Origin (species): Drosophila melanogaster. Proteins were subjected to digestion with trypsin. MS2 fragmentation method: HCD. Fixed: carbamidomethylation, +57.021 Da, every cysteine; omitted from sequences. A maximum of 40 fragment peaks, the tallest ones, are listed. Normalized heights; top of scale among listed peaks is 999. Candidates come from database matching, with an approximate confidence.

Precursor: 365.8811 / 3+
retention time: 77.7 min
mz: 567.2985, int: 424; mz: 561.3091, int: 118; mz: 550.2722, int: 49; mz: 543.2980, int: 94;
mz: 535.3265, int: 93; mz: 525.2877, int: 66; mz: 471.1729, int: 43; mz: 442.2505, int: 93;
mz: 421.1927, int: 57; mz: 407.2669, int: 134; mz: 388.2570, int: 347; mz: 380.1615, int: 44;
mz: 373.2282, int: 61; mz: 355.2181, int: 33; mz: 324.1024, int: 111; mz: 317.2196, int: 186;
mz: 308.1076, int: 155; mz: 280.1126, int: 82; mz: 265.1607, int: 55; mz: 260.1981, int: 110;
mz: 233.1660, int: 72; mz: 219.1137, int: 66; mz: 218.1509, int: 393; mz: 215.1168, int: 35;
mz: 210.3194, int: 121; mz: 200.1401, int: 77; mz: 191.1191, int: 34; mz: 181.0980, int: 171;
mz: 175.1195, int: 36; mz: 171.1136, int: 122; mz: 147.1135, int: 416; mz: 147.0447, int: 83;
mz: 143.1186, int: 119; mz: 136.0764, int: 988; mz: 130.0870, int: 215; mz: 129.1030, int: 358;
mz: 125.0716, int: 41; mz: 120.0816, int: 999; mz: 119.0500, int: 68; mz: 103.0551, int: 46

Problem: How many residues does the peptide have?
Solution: Its length is 10 residues.

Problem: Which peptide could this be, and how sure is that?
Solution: KMLSTFAVAK [99%]

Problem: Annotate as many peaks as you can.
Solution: imm. F at 120.0816, y1-H2O at 129.1030, y1-NH3 at 130.0870, int. AV-CO at 143.1186, y1 at 147.1135, int. AV at 171.1136, int. FA-CO at 191.1191, y2-H2O at 200.1401, y2 at 218.1509, int. FA at 219.1137, y3 at 317.2196, b3-H2O at 355.2181, b3 at 373.2282, y4 at 388.2570, b4-H2O at 442.2505, y5 at 535.3265, b5-H2O at 543.2980, b5 at 561.3091

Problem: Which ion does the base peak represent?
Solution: The m/z 120.0816 peak is imm. F, meaning the immonium ion of phenylalanine.

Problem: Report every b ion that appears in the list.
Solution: b3 and b5.

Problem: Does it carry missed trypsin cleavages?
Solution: 1: after K1.

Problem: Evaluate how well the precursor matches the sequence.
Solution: That is an error of +5.2 ppm, since the calculated m/z is 365.8792.